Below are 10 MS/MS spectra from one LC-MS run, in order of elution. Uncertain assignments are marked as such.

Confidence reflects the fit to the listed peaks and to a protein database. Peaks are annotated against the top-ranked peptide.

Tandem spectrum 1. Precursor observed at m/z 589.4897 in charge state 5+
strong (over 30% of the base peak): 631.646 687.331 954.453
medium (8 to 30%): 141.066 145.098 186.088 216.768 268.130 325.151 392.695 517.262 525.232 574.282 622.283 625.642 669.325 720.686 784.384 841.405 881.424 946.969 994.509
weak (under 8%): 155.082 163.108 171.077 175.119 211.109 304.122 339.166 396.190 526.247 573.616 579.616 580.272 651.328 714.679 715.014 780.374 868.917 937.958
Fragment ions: 517.262 y5, 574.282 y6, 687.331 y7, 784.384 y8, 392.695 y8^2, 841.405 y9, 954.453 y10, 868.917 b18^2, 579.616 b18^3, 946.969 b20^2, 631.646 b20^3, 720.686 b23^3, 669.325 y7-H2O, 937.958 b20-H2O^2, 155.082 int. GP, 171.077 int. P(+15.99)G, 211.109 int. PP(+15.99), 268.130 int. GPP(+15.99), 325.151 int. GPP(+15.99)G
Proposed peptide: EGSKGPRGETGPAGRP(+15.99)GEVGPP(+15.99)GPP(+15.99)GP(+15.99)AGEK (speculative, 35%)

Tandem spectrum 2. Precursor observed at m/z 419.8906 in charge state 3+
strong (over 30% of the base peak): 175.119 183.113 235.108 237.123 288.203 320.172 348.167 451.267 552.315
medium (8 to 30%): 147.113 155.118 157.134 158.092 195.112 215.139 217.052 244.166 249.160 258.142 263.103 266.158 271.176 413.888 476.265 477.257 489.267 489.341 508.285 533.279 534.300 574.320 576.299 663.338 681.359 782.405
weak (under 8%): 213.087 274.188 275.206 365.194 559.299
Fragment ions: 175.119 y1, 288.203 y2, 451.267 y3, 552.315 y4, 681.359 y5, 782.405 y6, 348.167 b3, 476.265 b4, 158.092 y1-NH3, 271.176 y2-NH3, 534.300 y4-H2O, 559.299 b5-H2O, 183.113 a2, 320.172 a3, 413.888 precursor-H2O^3
Proposed peptide: D(-18.01)LHKTETYLR (good, 85%)
Monoisotopic mass: 1256.6513 Da

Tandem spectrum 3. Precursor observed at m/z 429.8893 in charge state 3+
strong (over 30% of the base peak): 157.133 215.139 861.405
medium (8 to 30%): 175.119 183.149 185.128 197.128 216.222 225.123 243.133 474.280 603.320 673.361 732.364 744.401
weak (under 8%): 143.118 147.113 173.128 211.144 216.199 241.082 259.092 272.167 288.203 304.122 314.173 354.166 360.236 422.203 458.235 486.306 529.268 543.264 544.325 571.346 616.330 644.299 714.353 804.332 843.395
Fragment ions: 175.119 y1, 360.236 y2, 474.280 y3, 603.320 y4, 732.364 y5, 861.405 y6, 185.128 b2, 314.173 b3, 714.353 y5-H2O, 843.395 y6-H2O, 422.203 y6-H2O^2, 543.264 y8-H2O^2, 157.133 a2, 215.139 int. IE-CO, 225.123 int. IE-H2O, 241.082 int. EE-H2O, 243.133 int. IE, 259.092 int. EE
Proposed peptide: AIEIEEENK(+57.02)R (fair, 75%)

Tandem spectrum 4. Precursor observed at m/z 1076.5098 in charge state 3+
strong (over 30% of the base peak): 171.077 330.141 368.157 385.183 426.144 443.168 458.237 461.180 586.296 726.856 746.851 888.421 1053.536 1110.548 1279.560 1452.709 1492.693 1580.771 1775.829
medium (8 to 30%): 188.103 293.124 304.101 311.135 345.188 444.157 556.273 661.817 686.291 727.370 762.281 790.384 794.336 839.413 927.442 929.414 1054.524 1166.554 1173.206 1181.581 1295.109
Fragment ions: 458.237 y4, 1053.536 y11, 1110.548 y12, 1181.581 y13, 1452.709 y16, 726.856 y16^2, 1580.771 y18, 171.077 b2, 794.336 b9, 1279.560 b14, 1775.829 b20, 888.421 b20^2, 661.817 y15-NH3^2
Proposed peptide: GP(+15.99)SGPP(+15.99)GPDGNKGEP(+15.99)GVVGAP(+15.99)GTAGPSGPSGLPGER (speculative, 25%); GPSGP(+15.99)P(+15.99)GPDGNKGEP(+15.99)GVVGAP(+15.99)GTAGPSGPSGLPGER (speculative, 5%); GPSGPP(+15.99)GP(+15.99)DGNKGEP(+15.99)GVVGAP(+15.99)GTAGPSGPSGLPGER (speculative, 5%)
The peaks do not settle the modification site.

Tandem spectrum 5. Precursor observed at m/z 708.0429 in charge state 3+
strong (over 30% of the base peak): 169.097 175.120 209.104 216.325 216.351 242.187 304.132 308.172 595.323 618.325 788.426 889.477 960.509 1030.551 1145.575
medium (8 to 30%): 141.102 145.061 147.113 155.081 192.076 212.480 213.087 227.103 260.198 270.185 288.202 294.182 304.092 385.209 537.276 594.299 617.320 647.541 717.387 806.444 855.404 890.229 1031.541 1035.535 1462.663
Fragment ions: none made
Proposed peptide: unknown

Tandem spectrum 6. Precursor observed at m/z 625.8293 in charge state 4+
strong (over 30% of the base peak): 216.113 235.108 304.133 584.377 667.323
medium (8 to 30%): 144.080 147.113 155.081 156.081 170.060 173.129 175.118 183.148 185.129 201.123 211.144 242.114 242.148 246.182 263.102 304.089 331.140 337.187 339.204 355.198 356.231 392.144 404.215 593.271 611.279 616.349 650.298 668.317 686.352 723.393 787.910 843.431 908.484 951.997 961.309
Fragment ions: 147.113 y1, 246.182 y2, 584.377 y5, 616.349 y10^2, 723.393 y12^2, 787.910 y13^2, 908.484 y15^2, 951.997 y16^2, 331.140 b2, 356.231 y3-H2O, 843.431 y14-NH3^2, 667.323 b6-H2O, 216.113 a1, 242.114 int. SGP, 339.204 int. PLQ, 355.198 int. SGPL
Proposed peptide: (+57.02)-WSGPLSLQEVDERPQHPLQVK (speculative, 30%)

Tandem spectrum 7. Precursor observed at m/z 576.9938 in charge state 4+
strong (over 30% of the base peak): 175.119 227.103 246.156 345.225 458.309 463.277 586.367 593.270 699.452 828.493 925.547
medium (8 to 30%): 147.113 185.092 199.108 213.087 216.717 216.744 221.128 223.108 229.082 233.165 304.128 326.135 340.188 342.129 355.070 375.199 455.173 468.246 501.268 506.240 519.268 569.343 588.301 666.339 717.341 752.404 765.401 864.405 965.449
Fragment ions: 175.119 y1, 375.199 y3, 506.240 y4, 593.270 y5
Proposed peptide: HSFKDFDDDNDDFLSMAER via the M+1 peak (tentative, 60%)

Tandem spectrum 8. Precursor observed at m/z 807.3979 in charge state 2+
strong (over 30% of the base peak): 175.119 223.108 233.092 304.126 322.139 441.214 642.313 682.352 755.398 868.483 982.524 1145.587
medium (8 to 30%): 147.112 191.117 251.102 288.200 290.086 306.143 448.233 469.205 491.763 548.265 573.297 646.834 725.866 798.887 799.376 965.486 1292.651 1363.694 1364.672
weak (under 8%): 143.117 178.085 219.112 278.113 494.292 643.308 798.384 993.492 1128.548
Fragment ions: 175.119 y1, 288.200 y2, 448.233 y3, 642.313 y4, 755.398 y5, 868.483 y6, 982.524 y7, 491.763 y7^2, 1145.587 y8, 573.297 y8^2, 1292.651 y9, 646.834 y9^2, 1363.694 y10, 682.352 y10^2, 725.866 y11^2, 251.102 b2, 322.139 b3, 469.205 b4, 233.092 b2-H2O, 304.126 b3-H2O, 223.108 a2, 441.214 a4, 798.887 precursor-NH3^2, 191.117 int. AF-CO, 219.112 int. AF, 278.113 int. YN, 306.143 int. SAF
Proposed peptide: YSAFYNLLH(+57.02)C(+57.02)LR (good, 90%)
Monoisotopic mass: 1612.7820 Da

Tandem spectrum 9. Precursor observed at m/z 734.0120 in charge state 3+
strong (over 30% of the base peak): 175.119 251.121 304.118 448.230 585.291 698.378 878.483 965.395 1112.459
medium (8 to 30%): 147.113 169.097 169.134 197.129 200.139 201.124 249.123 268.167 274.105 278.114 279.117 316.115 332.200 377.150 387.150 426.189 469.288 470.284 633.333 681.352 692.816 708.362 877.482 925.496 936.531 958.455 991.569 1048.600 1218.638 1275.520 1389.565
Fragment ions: 175.119 y1, 448.230 y3, 585.291 y4, 698.378 y5, 925.496 y7, 965.395 b8, 1112.459 b9, 1275.520 b10, 1389.565 b11, 681.352 y5-NH3, 274.105 a2, 278.114 int. YN
Proposed peptide: DE(+57.02)DARYSAFYNLLHC(+57.02)LR (speculative, 20%); (+57.02)-DEDARYSAFYNLLHC(+57.02)LR (speculative, 20%); D(+57.02)EDARYSAFYNLLHC(+57.02)LR (speculative, 10%); DED(+57.02)ARYSAFYNLLHC(+57.02)LR (speculative, 5%)
The peaks do not settle the modification site.

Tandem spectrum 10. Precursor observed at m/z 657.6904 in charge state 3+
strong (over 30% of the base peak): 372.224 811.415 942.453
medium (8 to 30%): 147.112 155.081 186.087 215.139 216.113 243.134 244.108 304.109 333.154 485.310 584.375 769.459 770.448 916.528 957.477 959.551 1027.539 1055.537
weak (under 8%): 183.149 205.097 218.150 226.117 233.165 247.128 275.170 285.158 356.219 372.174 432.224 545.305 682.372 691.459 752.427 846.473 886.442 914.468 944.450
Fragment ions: 147.112 y1, 218.150 y2, 275.170 y3, 372.224 y4, 485.310 y5, 584.375 y6, 769.459 y8, 916.528 y9, 682.372 b6, 811.415 b7, 942.453 b8, 1055.537 b9, 752.427 y8-NH3, 1027.539 a9, 155.081 int. PG, 186.087 int. GQ, 205.097 int. FG, 226.117 int. PGA, 285.158 int. GQV, 333.154 int. FGQ, 432.224 int. FGQV
Proposed peptide: RLLE(-18.01)GMEMIFGQVIPGAK (fair, 75%); RLLEGME(-18.01)MIFGQVIPGAK (speculative, 10%)
The peaks do not settle the modification site.

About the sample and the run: Sample: Bos taurus. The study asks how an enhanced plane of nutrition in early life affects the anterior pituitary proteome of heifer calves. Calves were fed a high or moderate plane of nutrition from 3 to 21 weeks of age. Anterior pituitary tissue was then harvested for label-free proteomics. Protease: trypsin. Mass spectrometer Q Exactive HF, fragmentation HCD.